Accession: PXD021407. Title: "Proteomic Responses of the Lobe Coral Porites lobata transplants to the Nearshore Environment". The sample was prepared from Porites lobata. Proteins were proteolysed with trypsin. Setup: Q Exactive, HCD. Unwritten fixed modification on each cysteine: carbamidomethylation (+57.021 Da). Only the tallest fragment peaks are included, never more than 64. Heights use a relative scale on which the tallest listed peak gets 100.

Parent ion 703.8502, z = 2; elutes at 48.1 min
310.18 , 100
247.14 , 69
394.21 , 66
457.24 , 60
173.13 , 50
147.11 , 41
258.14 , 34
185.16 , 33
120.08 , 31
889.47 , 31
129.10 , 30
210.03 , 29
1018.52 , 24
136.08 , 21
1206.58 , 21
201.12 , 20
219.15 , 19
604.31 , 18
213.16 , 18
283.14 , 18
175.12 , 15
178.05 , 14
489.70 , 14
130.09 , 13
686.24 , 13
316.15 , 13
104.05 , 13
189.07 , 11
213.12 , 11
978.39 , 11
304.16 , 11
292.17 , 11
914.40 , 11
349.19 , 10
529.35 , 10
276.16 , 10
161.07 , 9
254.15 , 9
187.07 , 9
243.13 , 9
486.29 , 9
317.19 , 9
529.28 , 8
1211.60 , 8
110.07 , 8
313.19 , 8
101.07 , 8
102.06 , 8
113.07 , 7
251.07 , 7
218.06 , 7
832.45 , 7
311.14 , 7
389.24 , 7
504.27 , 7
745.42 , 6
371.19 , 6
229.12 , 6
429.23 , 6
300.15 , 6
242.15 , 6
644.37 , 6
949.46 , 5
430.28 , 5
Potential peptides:
* SIGMEGSTDVIAAR (high, 99%)
PTMs: none; Formula: C57H99N17O22S; Calculated monoisotopic mass: 1405.6871 Da; Precursor error: -0.9 ppm; Backbone bonds with an ion: 11 of 13; Taxon: Porites lobata; Observed mass: 1405.686 Da; Cleavage: one end was not made by the enzyme
Identified fragments: 102.06: imm(E), 104.05: imm(M), 173.13: a2+, 175.12: y1+, 201.12: b2+, 258.14: b3+, 316.15: TDV internal, 317.19: y3+, 429.23: TDVI internal, 430.28: y4+, 529.35: y5+, 644.37: y6+, 745.42: y7+, 832.45: y8+, 889.47: y9+, 1018.52: y10+, 1206.58: y12+